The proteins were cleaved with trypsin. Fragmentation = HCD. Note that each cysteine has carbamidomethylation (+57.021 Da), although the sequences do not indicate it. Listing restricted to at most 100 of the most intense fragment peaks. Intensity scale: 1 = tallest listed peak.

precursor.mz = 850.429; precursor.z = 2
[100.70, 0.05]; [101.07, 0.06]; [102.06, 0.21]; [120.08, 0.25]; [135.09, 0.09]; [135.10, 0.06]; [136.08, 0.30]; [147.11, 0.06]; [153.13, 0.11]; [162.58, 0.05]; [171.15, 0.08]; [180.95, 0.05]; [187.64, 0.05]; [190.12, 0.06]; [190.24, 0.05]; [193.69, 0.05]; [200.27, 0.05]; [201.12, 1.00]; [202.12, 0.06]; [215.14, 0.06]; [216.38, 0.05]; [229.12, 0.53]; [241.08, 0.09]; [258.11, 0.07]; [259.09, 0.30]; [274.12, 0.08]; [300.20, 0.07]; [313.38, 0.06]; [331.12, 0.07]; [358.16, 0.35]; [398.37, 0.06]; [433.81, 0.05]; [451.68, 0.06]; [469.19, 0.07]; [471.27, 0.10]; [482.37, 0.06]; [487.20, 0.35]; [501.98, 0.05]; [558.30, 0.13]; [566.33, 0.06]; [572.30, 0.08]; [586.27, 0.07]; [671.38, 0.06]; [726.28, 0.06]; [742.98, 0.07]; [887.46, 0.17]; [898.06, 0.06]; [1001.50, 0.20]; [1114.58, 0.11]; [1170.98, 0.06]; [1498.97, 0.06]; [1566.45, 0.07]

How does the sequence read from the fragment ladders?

Since the precursor at m/z 850.429 has charge 2+, its neutral mass is 1698.843 Da.

y ions read from the C-terminal end; the starting point is water plus a proton (19.018):
y1 153.13: +134.11 = K(+6.02)
y2 300.20: +147.07 = F
y4 471.27: +171.07 = a gap that could be G + N
y5 558.30: +87.03 = S
y6 671.38: +113.08 = L/I
y8 887.46: +216.08 = a gap that could be D + T, or E + S
y9 1001.50: +114.04 = N
y10 1114.58: +113.08 = L/I
Mass difference, last y ion to MH+: 585.27 = residues left unassigned

The b series is read from the N-terminus and starts from a proton (1.007):
b2 229.12: +228.11 = a gap that could be D + L/I, or E + V, or M + P
b3 358.16: +129.04 = E
b4 487.20: +129.04 = E
b5 586.27: +99.07 = V

Combined: [228.11 Da]EEVLN[216.08 Da]LS[171.07 Da]FK[Label:13C(6)]. These steps give only the mass of each gap. L stands for leucine or isoleucine, which have the same mass.

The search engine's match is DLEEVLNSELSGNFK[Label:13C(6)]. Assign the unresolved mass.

Gap 228.11 -> DL (228.111)
Gap 216.08 -> SE (216.075)
Gap 171.07 -> GN (171.064)
Calculated mass 1698.841 Da; observed 1698.843 Da.

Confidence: secure
Fragment assignments:
m/z 153.13: y1+
m/z 300.20: y2+
m/z 471.27: y4+
m/z 558.30: y5+
m/z 671.38: y6+
m/z 887.46: y8+
m/z 1001.50: y9+
m/z 1114.58: y10+
m/z 229.12: b2+
m/z 358.16: b3+
m/z 487.20: b4+
m/z 586.27: b5+
m/z 469.19: b4-H2O+
m/z 201.12: a2+
m/z 241.08: int EE-H2O
m/z 259.09: int EE
m/z 331.12: int NSE
m/z 102.06: E immonium
m/z 120.08: F immonium